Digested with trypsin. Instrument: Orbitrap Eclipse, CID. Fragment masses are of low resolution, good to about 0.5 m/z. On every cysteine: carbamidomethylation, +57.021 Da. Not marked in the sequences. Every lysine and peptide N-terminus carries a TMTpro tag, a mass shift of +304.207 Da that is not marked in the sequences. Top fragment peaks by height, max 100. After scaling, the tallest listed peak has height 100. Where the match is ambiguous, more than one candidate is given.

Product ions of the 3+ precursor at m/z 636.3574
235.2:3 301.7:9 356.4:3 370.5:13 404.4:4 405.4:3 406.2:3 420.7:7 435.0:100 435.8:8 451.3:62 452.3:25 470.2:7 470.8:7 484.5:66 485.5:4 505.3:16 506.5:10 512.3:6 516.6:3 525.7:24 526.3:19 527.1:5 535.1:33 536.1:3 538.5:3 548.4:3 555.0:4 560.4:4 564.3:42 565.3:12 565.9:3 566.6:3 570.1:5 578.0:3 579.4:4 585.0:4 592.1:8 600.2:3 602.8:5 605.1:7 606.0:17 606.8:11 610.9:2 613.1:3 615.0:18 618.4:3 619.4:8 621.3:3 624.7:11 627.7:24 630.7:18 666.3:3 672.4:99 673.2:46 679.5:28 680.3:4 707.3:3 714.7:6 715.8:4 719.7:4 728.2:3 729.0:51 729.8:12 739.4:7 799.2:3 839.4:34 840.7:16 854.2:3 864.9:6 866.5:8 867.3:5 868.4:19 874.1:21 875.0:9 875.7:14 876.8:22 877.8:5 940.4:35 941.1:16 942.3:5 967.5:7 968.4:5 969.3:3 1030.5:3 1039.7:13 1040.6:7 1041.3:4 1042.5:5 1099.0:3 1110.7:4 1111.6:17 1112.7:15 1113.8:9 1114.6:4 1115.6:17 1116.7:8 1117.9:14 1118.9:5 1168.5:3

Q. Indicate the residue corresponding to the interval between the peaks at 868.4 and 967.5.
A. The difference is 99.1, which corresponds to valine (V), residue mass 99.1.

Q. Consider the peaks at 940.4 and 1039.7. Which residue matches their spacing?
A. The distance between the peaks is 99.3, which fits the residue mass of valine (V), 99.1.

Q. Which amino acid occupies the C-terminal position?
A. K, lysine.

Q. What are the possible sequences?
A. SLPHEVTCDIK
Confidence: firm
Alternatives: -

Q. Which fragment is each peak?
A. 435.0 b5++ | 672.4 b9++ | 484.5 b6++ | 451.3 y1 | 729.0 b10++ | 564.3 y2 | 940.4 y5 | 839.4 y4 | 535.1 b7++ | 679.5 y3 | 452.3 y1 isotope | 868.4 b5 | 615.0 b8++ | 630.7 p-H2O+++ | 606.0 b8-H2O++ | 505.3 b2 | 370.5 b4++ | 1039.7 y6 | 565.3 y2 isotope | 301.7 b3++ | 967.5 b6 | 1040.6 y6 isotope | 739.4 b4 | 470.8 y5++ | 968.4 b6 isotope | 585.0 y7++ | 680.3 y3 isotope | 1168.5 y7